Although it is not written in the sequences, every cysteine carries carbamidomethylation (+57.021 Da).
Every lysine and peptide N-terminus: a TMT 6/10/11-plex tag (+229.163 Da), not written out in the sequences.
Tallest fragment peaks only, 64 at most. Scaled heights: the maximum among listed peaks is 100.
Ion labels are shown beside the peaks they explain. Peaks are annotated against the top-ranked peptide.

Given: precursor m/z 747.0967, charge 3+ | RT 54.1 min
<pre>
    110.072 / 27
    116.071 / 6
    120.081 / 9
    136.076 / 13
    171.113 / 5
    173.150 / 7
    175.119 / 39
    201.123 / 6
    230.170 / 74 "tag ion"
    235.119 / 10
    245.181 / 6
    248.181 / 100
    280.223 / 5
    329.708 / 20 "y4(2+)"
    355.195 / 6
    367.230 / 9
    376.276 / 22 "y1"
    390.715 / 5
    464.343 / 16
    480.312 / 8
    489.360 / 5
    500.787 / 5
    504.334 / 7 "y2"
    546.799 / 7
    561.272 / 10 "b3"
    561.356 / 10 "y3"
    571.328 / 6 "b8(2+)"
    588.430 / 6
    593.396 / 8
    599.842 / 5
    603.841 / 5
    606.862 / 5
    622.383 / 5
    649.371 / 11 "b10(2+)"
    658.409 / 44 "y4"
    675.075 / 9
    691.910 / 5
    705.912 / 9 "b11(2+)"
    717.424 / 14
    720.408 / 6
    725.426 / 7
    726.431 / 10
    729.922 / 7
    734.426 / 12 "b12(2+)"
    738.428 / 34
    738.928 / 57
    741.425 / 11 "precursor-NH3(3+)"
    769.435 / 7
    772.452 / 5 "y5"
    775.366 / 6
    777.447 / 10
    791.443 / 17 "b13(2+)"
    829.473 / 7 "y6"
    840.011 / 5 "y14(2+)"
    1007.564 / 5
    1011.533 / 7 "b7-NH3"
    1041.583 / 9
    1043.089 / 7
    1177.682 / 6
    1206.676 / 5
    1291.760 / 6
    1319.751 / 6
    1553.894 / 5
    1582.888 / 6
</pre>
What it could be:
- SEDRPTLLVGLGNPGQK | 99%
Mods: only the fixed ones | Molecular formula: C92[13C]8H169N25[15N]2O30 | Error: -2.5 ppm | Share of listed intensity explained: 33% | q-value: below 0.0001 | Source protein: Peptidyl-tRNA hydrolase (pth, Q31RR0) | Position in protein: 2-18 | Species: Synechococcus elongatus | Measured neutral mass: 2238.268 Da

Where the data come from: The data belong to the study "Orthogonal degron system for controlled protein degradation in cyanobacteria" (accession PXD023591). Source species: Synechococcus elongatus PCC 7942 = FACHB-805. The study installs and optimizes an orthogonal degron system for inducible, controlled protein degradation in the cyanobacterium Synechococcus elongatus PCC 7942. Proteome-wide effects were assessed by TMT-labelled quantitative proteomics comparing uninduced cultures with cultures induced for 2 h and 4 h, three replicates each, all multiplexed in one run. Proteolytic enzyme: trypsin.